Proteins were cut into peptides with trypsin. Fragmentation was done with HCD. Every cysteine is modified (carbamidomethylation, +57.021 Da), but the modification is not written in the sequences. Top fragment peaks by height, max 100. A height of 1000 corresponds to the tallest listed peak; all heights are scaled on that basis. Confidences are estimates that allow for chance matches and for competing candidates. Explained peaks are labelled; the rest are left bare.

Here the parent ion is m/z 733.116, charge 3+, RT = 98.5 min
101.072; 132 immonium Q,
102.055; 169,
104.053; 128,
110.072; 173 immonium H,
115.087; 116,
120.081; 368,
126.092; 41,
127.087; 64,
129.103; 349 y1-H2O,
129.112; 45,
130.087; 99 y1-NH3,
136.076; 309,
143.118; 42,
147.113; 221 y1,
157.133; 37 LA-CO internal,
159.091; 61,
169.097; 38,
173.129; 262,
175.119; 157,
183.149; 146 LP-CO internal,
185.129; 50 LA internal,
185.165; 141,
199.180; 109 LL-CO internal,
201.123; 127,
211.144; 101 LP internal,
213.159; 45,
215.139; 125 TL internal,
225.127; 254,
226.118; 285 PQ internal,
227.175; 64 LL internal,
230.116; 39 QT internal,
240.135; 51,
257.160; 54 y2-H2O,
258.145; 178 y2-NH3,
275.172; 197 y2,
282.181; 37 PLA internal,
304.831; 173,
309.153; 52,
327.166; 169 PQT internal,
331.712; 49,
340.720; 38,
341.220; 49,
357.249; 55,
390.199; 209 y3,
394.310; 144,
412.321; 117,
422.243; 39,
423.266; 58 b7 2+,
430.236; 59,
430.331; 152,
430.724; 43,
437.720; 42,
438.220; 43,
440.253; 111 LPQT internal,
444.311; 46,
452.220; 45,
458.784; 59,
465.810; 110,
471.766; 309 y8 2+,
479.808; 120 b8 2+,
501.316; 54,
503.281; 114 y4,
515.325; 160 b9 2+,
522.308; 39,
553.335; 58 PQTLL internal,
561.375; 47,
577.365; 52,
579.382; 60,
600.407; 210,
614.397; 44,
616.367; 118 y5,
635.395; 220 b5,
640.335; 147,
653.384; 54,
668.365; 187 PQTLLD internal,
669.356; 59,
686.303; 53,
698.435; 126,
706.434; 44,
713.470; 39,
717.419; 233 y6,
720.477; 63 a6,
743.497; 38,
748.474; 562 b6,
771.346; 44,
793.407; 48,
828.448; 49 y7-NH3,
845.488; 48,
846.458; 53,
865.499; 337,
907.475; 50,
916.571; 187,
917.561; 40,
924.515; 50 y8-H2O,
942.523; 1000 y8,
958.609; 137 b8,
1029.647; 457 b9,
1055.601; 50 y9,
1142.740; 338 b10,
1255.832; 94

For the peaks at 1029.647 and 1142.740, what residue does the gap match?
The gap comes to 113.093. The residue that fits is leucine or isoleucine (L/I), residue mass 113.084.

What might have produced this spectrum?
(+42.01)-LLKTHLPLALLPQTLLDQK
ID confidence: 95%
Other contenders: nothing close

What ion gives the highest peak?
m/z 942.523, ion y8, the last 8 residues (PQTLLDQK), charge 1+.